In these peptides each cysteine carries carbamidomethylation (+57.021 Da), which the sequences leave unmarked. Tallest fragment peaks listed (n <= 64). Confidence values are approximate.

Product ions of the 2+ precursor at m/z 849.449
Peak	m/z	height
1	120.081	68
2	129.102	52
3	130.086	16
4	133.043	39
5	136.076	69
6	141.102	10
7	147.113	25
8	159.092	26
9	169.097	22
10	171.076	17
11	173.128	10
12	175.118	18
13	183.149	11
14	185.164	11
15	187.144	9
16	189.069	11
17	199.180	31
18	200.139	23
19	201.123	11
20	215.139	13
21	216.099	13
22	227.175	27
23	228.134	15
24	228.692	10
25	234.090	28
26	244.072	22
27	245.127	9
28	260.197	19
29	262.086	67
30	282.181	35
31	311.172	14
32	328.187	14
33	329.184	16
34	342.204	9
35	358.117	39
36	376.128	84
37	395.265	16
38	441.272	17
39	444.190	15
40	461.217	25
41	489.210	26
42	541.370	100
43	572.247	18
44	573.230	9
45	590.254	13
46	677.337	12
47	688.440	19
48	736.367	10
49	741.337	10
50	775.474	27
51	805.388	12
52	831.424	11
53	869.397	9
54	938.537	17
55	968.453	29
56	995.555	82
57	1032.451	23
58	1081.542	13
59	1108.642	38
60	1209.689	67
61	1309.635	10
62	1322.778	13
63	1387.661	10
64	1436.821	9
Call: CTNITLGYSFPALIK, almost certain, 99%
Modified residues: only the fixed ones | Chemical formula: C78H124N18O22S | Theoretical neutral mass: 1696.8858 Da | Share of listed intensity explained: 79% | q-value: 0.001 | Measured neutral mass: 1696.883 Da | Order not fixed by the main ion series: C1-T2, P11-L13
Peaks accounted for:
| m/z | ion |
|---|---|
| 120.081 | imm(F) |
| 129.102 | y1-H2O |
| 130.086 | y1-NH3 |
| 133.043 | a1 |
| 136.076 | imm(Y) |
| 141.102 | internal PA-CO |
| 147.113 | y1 |
| 169.097 | internal PA |
| 187.144 | internal IT-CO |
| 199.180 | internal LI-CO |
| 200.139 | internal NI-CO |
| 215.139 | internal IT |
| 216.099 | internal TN |
| 227.175 | internal LI |
| 228.134 | internal NI |
| 234.090 | a2 |
| 244.072 | b2-H2O |
| 245.127 | internal FP |
| 260.197 | y2 |
| 262.086 | b2 |
| 282.181 | internal PAL |
| 311.172 | internal TNI-H2O |
| 329.184 | internal TNI |
| 358.117 | b3-H2O |
| 376.128 | b3 |
| 395.265 | internal PALI |
| 461.217 | a4 |
| 489.210 | b4 |
| 541.370 | y5 |
| 572.247 | b5-H2O |
| 573.230 | b5-NH3 |
| 590.254 | b5 |
| 688.440 | y6 |
| 775.474 | y7 |
| 938.537 | y8 |
| 995.555 | y9 |
| 1108.642 | y10 |
| 1209.689 | y11 |
| 1322.778 | y12 |
| 1436.821 | y13 |

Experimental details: Protein cleavage by trypsin. Recorded with HCD fragmentation (instrument: Q Exactive HF).